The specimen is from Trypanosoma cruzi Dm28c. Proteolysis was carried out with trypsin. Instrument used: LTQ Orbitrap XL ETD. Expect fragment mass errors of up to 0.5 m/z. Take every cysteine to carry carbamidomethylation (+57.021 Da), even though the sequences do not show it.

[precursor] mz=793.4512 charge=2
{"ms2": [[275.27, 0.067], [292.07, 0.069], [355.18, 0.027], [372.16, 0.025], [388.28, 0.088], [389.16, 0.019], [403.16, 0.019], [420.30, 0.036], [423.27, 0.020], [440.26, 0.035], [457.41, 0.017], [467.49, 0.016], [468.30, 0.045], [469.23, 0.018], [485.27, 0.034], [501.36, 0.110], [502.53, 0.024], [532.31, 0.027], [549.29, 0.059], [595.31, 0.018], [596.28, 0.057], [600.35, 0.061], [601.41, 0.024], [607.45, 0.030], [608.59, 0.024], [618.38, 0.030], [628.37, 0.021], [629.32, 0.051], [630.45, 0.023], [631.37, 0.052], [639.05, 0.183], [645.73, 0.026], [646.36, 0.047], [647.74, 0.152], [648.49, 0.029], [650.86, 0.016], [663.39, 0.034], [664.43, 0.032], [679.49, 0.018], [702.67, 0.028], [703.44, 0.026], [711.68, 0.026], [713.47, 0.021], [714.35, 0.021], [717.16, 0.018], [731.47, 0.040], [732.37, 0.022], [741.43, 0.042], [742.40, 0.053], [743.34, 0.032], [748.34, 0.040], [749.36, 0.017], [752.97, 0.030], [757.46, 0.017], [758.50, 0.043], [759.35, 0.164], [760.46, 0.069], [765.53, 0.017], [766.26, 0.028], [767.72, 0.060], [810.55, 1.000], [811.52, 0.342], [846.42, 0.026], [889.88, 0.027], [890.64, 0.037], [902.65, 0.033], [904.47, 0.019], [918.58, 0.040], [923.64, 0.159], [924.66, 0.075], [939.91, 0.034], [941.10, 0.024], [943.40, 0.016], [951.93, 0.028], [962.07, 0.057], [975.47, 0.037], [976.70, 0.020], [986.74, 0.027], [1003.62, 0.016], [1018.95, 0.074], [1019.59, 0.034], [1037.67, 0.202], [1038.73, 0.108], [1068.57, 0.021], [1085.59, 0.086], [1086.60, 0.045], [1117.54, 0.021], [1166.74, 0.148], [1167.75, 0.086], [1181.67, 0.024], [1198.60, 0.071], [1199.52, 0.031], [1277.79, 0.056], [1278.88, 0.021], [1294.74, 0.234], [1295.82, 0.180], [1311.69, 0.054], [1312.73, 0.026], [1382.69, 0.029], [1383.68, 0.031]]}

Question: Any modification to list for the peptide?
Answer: No, nothing to report.

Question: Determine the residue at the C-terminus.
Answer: K, lysine.

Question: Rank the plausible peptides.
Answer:
* YQQENIPLVIIAGK: 99%

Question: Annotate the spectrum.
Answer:
275.27	y3
388.28	y4
501.36	y5
600.35	y6
713.47	y7
810.55	y8
923.64	y9
1037.67	y10
1166.74	y11
1294.74	y12
647.74	y12 2+
292.07	b2
420.30	b3
549.29	b4
663.39	b5
1085.59	b9
1198.60	b10
1311.69	b11
1382.69	b12
1277.79	y12-NH3
639.05	y12-H2O 2+
403.16	b3-NH3
532.31	b4-NH3
759.35	b6-NH3
1068.57	b9-NH3
1181.67	b10-NH3
748.34	a6
389.16	y4 isotope
502.53	y5 isotope
601.41	y6 isotope
760.46	b6-NH3 isotope
811.52	y8 isotope
924.66	y9 isotope
1038.73	y10 isotope
1086.60	b9 isotope
1167.75	y11 isotope
1199.52	b10 isotope
1278.88	y12-NH3 isotope
1295.82	y12 isotope
1312.73	b11 isotope
1383.68	b12 isotope

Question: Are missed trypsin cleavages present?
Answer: No missed sites.

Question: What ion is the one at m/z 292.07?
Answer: The peak at m/z 292.07 is assigned to b2, which represents the first 2 residues (YQ), charge 1+.

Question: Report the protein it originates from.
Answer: Aconitate hydratase (TCDM_02343, V5B6G9), residues 765 to 778.